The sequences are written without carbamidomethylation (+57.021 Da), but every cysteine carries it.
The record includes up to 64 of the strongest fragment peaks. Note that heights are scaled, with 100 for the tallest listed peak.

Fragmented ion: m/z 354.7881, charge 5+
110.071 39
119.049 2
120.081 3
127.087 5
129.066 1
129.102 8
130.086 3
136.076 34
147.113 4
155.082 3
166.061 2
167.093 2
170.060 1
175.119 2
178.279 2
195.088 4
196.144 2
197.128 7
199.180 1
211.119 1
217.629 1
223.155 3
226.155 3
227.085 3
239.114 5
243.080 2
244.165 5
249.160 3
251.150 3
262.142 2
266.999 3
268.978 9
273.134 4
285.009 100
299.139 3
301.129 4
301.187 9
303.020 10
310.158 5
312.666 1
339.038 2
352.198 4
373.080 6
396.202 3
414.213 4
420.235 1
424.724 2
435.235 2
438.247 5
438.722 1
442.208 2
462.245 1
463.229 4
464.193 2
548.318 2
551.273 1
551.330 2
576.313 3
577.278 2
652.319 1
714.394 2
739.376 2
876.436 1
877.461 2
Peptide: QLTHIYHYYIHGPK (prob. 99%)
Error: -0.5 ppm
Source protein: Structural maintenance of chromosomes flexible hinge domain-containing protein 1 (Smchd1, Q6P5D8)
Measured neutral mass: 1768.904 Da
Annotation:
110.071,Imm-H
129.102,y1-H2O
130.086,y1-NH3
136.076,Imm-Y
147.113,y1
226.155,y2-H2O
244.165,y2
301.187,y3
352.198,LTH internal
414.213,HIY internal
420.235,y4-H2O
438.247,y4
438.722,b7-NH3 2+
462.245,b4-H2O
463.229,b4-NH3
464.193,YHY internal
551.273,HIYH internal
551.330,y5
576.313,b5-NH3
577.278,IYHY internal
714.394,y6
739.376,b6-NH3
876.436,b7-NH3
877.461,y7

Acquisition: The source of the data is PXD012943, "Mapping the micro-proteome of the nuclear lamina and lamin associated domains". The material is from Mus musculus. The proteins underwent trypsin digestion. Tandem mass spectra were obtained on LTQ Orbitrap by means of HCD fragmentation.